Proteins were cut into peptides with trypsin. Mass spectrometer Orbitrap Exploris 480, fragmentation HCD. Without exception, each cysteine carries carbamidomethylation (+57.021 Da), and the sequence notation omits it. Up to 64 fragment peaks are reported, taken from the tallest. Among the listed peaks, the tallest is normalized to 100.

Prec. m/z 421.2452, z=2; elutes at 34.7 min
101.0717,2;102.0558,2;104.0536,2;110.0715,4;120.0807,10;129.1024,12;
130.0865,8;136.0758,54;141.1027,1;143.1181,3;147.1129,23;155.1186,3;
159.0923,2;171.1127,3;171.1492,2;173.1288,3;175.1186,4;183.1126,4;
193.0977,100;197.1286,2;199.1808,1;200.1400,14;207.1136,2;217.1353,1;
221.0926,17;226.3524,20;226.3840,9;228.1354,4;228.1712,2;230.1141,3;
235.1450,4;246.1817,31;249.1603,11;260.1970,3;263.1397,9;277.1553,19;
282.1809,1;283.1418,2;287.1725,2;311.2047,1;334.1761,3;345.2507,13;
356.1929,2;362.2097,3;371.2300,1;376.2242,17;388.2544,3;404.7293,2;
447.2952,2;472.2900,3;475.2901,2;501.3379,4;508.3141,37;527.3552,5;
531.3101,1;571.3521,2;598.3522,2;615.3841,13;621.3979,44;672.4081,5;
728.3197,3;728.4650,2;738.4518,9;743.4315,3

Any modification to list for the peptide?
The answer is no.

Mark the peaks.
147.11 is y1+ +K, 246.18 is y2+ +V, 345.25 is y3+ +V, 508.31 is y4+ +Y, 621.40 is y5+ +I, 311.20 is y5++, 221.09 is b2+ +GY, 334.18 is b3+ +I, 129.10 is y1-H2O+, 130.09 is y1-NH3+, 228.17 is y2-H2O+, 193.10 is a2+, 235.15 is YV-CO internal, 249.16 is YI-CO internal, 263.14 is YV internal, 277.16 is YI internal, 362.21 is YVV internal, 376.22 is IYV internal, 475.29 is IYVV internal, 136.08 is Y immonium

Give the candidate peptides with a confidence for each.
GYIYVVK
Match confidence: 98%

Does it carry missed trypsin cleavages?
No missed sites.

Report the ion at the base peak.
The annotation at m/z 193.0977 is a2+, which stands for the first 2 residues (GY), charge 1+, minus CO.

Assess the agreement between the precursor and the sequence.
Theoretical m/z 421.2445; mass error +1.6 ppm.